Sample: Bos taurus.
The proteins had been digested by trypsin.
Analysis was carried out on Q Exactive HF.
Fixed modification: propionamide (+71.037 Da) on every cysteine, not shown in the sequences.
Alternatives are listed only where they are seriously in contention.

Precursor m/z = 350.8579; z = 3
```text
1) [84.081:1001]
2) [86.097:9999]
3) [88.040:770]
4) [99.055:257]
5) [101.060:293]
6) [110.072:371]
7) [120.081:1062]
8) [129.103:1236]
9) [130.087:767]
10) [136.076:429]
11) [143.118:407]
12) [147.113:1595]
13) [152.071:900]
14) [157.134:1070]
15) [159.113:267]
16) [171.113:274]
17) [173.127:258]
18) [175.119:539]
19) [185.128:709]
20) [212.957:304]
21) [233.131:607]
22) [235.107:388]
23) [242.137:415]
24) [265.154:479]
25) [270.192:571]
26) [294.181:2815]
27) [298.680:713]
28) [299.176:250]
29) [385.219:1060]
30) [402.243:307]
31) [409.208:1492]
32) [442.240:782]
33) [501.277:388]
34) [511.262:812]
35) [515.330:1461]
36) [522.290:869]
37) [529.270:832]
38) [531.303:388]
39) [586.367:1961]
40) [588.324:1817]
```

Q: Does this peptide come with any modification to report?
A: No modifications to list.

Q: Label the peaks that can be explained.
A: y(1) +K at 147.113 | y(2) +F at 294.181 | y(3) +D at 409.208 | y(4) +L at 522.290 | b(2) +RL at 270.192 | b(3) +D at 385.219 | b(4) +G at 442.240 | b(5) +S at 529.270 | y(1)-H2O at 129.103 | y(1)-NH3 at 130.087 | b(5)-H2O at 511.262 | a(5) at 501.277 | K-NH3 immonium at 84.081 | L/I immonium at 86.097 | D immonium at 88.040 | F immonium at 120.081

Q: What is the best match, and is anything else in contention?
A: RLDGSLDFK - 0.99

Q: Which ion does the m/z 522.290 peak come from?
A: It is y(4) at m/z 522.290: the last 4 residues (LDFK), charge 1+.

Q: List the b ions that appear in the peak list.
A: b2, b3, b4 and b5.

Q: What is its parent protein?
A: Fibrinogen gamma-B chain (FGG, P12799), residues 220 to 228.